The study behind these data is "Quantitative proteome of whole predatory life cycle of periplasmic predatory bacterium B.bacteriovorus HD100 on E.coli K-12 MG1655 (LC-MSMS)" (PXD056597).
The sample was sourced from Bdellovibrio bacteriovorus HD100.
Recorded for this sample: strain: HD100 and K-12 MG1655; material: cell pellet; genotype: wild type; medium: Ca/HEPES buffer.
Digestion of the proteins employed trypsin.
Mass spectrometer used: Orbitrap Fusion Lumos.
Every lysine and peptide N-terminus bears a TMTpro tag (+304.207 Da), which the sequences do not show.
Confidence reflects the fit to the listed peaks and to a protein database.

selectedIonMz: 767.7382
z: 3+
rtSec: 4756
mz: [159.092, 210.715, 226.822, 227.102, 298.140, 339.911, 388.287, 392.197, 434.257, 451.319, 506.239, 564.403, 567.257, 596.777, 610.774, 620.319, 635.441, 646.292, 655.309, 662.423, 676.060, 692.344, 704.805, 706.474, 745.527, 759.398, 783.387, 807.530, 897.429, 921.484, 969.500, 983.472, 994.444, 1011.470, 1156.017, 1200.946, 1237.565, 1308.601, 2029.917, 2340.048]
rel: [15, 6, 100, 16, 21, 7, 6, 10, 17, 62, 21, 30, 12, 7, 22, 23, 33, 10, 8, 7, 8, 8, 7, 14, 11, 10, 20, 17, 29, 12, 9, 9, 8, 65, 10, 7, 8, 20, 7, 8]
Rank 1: EADYNNPEAWTAALK (99%)
Modifications: only the fixed ones; Calculated mass: 2300.1934 Da; Cleavages seen: 12 of 14; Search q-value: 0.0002; Protein: Putative oxidoreductase (ytfG, Q6MJ77); Residues: 50-64; Species: Bdellovibrio bacteriovorus; Stretches of unproven order: A2-D3, P7-E8
Fragment ions:
* 451.319 = y1
* 564.403 = y2
* 635.441 = y3
* 706.474 = y4
* 807.530 = y5
* 434.257 = b1
* 620.319 = b3
* 783.387 = b4
* 897.429 = b5
* 1011.470 = b6
* 1237.565 = b8
* 1308.601 = b9
* 994.444 = b6-17
* 983.472 = a6
* 227.102 = int(PE)
* 298.140 = int(PEA)
* 159.092 = immonium W